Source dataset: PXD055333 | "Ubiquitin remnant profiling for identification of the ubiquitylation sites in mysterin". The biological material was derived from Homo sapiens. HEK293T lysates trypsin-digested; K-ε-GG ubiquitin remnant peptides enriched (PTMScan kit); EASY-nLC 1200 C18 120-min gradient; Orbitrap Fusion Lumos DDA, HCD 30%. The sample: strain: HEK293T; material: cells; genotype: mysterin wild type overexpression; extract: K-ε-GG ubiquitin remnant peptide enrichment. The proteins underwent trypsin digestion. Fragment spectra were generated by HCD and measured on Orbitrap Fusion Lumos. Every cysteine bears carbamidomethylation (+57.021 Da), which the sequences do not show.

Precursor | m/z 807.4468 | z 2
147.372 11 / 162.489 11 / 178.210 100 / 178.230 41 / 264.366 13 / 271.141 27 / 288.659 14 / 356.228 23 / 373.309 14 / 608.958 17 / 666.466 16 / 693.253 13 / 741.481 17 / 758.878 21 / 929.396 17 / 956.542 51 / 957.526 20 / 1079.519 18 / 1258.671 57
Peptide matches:
1. IK(gg)STNPGISIGDVAK, probability 60%
Assignments: 1258.671 is y13, 956.542 is y10, 356.228 is b2